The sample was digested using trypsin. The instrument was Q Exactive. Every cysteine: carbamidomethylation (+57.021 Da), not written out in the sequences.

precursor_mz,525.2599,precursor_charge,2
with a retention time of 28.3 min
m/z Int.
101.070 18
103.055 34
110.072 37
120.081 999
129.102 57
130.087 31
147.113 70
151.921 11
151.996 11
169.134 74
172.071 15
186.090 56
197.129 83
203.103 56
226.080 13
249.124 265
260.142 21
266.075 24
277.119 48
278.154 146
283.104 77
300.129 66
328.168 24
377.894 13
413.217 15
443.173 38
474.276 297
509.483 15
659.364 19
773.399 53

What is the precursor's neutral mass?
Result 1048.505 Da; calc: (m/z − 1.00728) × 2.

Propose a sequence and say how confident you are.
FENGQPVMK
Confidence: firm, 99%

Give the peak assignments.
ion	m/z
imm(Q)	101.070
imm(F)	120.081
y1-18	129.102
y1-17	130.087
y1	147.113
PV-28 internal	169.134
NG internal	172.071
PV internal	197.129
a2	249.124
y2-18	260.142
b2	277.119
y2	278.154
NGQ internal	300.129
PVM internal	328.168
y4	474.276
y7	773.399